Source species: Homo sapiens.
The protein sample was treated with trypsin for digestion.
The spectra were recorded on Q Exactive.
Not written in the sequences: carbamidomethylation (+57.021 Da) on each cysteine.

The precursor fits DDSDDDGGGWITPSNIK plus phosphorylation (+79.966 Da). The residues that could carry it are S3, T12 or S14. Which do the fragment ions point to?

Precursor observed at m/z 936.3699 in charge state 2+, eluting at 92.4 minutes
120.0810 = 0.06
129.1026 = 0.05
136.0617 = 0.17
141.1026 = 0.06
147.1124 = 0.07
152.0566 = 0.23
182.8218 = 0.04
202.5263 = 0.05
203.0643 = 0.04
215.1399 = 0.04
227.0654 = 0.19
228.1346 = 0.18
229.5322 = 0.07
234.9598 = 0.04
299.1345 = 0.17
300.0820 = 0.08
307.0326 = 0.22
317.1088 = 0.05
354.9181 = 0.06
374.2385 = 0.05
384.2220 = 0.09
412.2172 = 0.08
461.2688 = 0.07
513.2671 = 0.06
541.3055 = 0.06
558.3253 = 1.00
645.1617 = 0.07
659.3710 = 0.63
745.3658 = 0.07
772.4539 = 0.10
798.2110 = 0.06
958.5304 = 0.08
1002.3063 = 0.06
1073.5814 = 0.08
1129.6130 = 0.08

The assignment to S3 agrees with y6 at 659.3710, y7 at 772.4539 and y8 at 958.5304, while the assignment to T12 does not. S3 accounts for y5 at 558.3253, y6 at 659.3710 and y7 at 772.4539, which S14 cannot do. The site is S3, and the peptide is written DDS[Phospho]DDDGGGWITPSNIK.

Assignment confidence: 0.99
Peaks accounted for:
- 129.1026: y1-18
- 147.1124: y1
- 203.0643: a2
- 215.1399: internal IT
- 228.1346: internal NI
- 299.1345: internal PSN
- 300.0820: b3-98
- 374.2385: y3
- 412.2172: internal PSNI
- 461.2688: y4
- 558.3253: y5
- 645.1617: b6-98
- 659.3710: y6
- 772.4539: y7
- 958.5304: y8
- 1002.3063: b10-98